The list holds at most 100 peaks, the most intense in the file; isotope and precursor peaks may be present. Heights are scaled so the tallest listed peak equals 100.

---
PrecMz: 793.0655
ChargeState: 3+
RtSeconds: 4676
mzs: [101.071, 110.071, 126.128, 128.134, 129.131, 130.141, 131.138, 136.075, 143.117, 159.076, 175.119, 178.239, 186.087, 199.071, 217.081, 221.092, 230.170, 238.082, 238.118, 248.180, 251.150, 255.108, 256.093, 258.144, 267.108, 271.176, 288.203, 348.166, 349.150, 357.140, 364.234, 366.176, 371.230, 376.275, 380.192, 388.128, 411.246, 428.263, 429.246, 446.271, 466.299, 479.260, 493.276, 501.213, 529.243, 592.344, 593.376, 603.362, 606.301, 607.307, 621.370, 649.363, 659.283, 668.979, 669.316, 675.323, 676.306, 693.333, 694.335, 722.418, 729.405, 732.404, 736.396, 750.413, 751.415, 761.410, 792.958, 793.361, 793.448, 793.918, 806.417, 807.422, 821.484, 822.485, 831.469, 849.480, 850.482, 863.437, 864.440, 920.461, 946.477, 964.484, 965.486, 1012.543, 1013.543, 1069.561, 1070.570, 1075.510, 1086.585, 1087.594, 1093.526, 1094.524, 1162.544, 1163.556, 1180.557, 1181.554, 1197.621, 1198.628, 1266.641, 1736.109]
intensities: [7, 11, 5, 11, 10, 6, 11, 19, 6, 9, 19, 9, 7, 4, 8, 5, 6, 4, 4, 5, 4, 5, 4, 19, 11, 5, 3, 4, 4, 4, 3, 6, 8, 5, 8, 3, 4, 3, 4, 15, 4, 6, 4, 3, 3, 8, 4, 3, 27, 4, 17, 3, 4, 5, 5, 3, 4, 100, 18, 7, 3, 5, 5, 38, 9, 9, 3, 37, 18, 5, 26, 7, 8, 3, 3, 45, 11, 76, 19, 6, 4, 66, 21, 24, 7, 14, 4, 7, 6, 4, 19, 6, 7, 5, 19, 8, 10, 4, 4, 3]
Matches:
1) TGVLLHEVYGQSETGISC(+57.02)GTLR, probability 0.99
Modified residues: carbamidomethylation on C18; Formula: C101H165N29O35S; Monoisotopic mass: 2376.1744 Da; Precursor error: +0.1 ppm; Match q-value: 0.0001; Protein: medium-chain acyl-CoA ligase (ACSM1, A0ABI7Z394); Protein positions: 359-380; Protein's organism: Felis catus; Measured neutral mass: 2376.175 Da; Residues whose order the peaks leave open: T1-G2, L5-H6, G19-T20
Marked peaks:
  101.07 immonium Q
  110.07 immonium H
  126.13 reporter ion
  128.13 reporter ion
  129.13 reporter ion
  130.14 reporter ion
  131.14 reporter ion
  136.08 immonium Y
  159.08 b2
  175.12 y1
  186.09 int. GQ
  199.07 int. SE-H2O
  217.08 int. SE
  221.09 int. YG
  251.15 int. LH
  258.14 b3
  267.11 int. HE
  271.18 y2-NH3
  288.20 y2
  348.17 int. HEV-H2O
  349.15 int. YGQ
  364.23 int. LLH
  366.18 int. HEV
  371.23 b4
  380.19 int. LHE
  428.26 y4-H2O
  429.25 y4-NH3
  446.27 y4
  466.30 b5-H2O
  479.26 int. LHEV
  493.28 int. LLHE
  529.24 int. HEVY
  593.38 a6
  603.36 b6-H2O
  606.30 y5
  607.31 y5 13C
  621.37 b6
  675.32 y6-H2O
  676.31 y6-NH3
  693.33 y6
  694.34 y6 13C
  722.42 a7
  732.40 b7-H2O
  750.41 b7
  751.42 b7 13C
  806.42 y7
  807.42 y7 13C
  821.48 a8
  822.49 a8 13C
  831.47 b8-H2O
  849.48 b8
  850.48 b8 13C
  863.44 y8
  864.44 y8 13C
  946.48 y9-H2O
  964.48 y9
  965.49 y9 13C
  1012.54 b9
  1013.54 b9 13C
  1069.56 b10
  1070.57 b10 13C
  1075.51 y10-H2O
  1093.53 y10
  1094.52 y10 13C
  1162.54 y11-H2O
  1163.56 y11-H2O 13C
  1180.56 y11
  1181.55 y11 13C
  1197.62 b11
  1198.63 b11 13C
  1266.64 b12-H2O

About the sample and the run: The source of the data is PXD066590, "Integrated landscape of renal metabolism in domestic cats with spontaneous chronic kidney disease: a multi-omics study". Organism: Felis catus. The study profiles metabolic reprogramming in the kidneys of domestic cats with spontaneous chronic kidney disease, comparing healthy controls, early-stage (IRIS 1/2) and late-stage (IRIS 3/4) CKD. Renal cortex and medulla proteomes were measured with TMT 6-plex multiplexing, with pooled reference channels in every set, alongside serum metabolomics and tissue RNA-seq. Recorded for this sample: material: kidney cortex. Digest: trypsin. Acquisition was done on Orbitrap Fusion Lumos.